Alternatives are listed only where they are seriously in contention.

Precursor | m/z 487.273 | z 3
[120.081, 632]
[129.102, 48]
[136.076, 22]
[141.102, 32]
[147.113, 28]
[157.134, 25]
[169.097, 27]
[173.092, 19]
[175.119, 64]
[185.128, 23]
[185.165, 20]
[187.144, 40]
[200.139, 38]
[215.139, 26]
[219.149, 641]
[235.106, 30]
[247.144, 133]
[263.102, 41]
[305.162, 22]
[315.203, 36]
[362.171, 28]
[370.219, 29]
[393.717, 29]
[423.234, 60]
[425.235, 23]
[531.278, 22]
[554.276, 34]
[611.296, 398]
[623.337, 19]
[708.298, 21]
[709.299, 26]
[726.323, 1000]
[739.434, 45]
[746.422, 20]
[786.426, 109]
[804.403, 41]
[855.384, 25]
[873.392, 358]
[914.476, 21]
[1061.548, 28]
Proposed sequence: ITAIFQPHLYTR [90%]
Chemical formula: C69H106N18O17
Calculated monoisotopic mass: 1458.7983 Da
Matched intensity: 24%
Cleavages seen: 5 of 11
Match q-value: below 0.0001
Residues whose order the peaks leave open: I1-T2, A3-I4, P7-T11
Peaks accounted for: y_1 (175.119), y_6 (786.426), y_6^2 (393.717), y_7 (914.476), y_8 (1061.548), y_8^2 (531.278), y_10^2 (623.337), b_2 (215.139), a_2 (187.144), immonium F (120.081), immonium Y (136.076)
Apparently also in the isolation window: VFDGMTFR (2+, m/z 486.73): b_2 (247.144), b_3 (362.171), y_3 (423.234), y_4 (554.276), y_5 (611.296), y_6 (726.323), y_7 (873.392)

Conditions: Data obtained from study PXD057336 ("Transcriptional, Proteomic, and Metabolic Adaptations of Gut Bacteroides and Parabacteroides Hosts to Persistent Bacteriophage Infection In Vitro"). For digestion, trypsin was used. Data were collected with HCD fragmentation on Orbitrap Exploris 480.